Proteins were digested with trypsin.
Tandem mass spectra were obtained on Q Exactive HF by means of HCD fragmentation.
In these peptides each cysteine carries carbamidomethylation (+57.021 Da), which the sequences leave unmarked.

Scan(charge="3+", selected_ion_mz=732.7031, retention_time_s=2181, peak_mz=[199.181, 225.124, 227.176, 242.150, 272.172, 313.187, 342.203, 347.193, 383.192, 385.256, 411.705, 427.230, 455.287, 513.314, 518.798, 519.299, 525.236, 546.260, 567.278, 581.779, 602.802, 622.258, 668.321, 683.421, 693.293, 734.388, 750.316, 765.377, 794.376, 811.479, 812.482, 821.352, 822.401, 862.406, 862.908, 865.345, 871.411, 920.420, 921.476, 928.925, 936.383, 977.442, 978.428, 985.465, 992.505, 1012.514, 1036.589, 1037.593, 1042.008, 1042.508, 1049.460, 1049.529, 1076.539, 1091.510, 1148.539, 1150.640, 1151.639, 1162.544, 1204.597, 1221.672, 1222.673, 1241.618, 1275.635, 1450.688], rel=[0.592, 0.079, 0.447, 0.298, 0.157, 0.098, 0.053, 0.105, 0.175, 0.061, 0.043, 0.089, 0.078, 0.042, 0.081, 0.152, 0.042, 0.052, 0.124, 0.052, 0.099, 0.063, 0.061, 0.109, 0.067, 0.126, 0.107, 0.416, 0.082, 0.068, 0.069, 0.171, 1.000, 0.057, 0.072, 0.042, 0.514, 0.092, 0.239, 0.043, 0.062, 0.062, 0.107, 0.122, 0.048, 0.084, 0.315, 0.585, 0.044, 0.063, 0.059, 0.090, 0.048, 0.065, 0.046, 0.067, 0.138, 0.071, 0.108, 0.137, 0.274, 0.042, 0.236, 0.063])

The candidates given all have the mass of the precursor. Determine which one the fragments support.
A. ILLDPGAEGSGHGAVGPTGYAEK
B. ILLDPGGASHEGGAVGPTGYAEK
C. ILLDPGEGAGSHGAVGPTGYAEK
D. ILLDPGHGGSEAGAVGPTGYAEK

D fits best.

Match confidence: 0.99
Peak labels:
- 822.401: y8
- 199.181: a2
- 871.411: y19++
- 227.176: b2
- 765.377: y7
- 921.476: y9
- 1275.635: b14
- 383.192: y7++
- 567.278: y5
- 985.465: y21++
- 1204.597: b13
- 347.193: y3
- 602.802: b13++
- 920.420: y20-NH3++
- 1049.529: y11
- 794.376: y17++
- 455.287: b4
- 862.908: y19-H2O++ 13C
- 1042.508: y22++ 13C
- 1450.688: y16
- 668.321: y6
- 862.406: y19-H2O++
- 342.203: int LLD
- 1076.539: b11
- 992.505: y10
- 1042.008: y22++
- 411.705: y8++
- 928.925: y20++
Likely also present: LQANPQQGIQLPR, 2+, precursor 731.91. Ions: b2 242.150, y2 272.172, b3 313.187, y3 385.256, b4 427.230, y4 513.314, y6 683.421, y7 811.479, y9 1036.589, y10 1150.640, y11 1221.672